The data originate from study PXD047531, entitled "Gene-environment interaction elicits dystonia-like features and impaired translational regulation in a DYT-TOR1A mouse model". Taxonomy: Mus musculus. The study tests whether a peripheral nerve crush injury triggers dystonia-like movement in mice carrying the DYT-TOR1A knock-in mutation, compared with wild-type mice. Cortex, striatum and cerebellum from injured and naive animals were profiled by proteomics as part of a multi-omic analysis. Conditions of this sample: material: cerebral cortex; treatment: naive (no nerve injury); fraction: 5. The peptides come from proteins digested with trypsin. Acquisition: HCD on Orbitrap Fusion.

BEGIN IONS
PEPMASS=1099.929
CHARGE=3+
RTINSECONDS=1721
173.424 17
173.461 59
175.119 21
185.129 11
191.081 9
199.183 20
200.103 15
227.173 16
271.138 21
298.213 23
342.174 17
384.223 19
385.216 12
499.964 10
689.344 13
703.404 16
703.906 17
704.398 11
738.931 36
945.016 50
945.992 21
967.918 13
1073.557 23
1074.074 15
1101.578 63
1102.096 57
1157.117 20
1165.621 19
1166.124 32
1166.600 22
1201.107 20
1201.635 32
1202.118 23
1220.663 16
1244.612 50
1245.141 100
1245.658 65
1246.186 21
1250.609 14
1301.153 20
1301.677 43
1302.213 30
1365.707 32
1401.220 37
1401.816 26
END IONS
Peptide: ILAAQAQLSAQGGAQ[Deamidated]PSVEAPAPPRPTATQLTR
Posterior probability: 50%
Alternative assignments: ILAAQAQLSAQ[Deamidated]GGAQPSVEAPAPPRPTATQLTR - 35%
Same sequence; the site is what is uncertain.
Neutral mass: 3296.765 Da
Interpreted peaks for the leading candidate:
- 1245.141: y25^2
- 1245.658: b26-H2O^2
- 1102.096: y22^2
- 945.016: y18^2
- 1301.677: y26^2
- 1401.220: y28^2
- 738.931: y14^2
- 1201.635: y24^2
- 1365.707: y27^2
- 1166.124: y23^2
- 298.213: b3
- 1073.557: y21^2
- 271.138: int. AAQ
- 175.119: y1
- 199.183: a2
- 1157.117: y23-H2O^2
- 384.223: int. LAAQ
- 703.906: y13^2 13C
- 342.174: int. AAQA
- 227.173: b2
- 1220.663: y11-NH3
- 703.404: y13^2
- 200.103: int. AQ
- 185.129: int. LA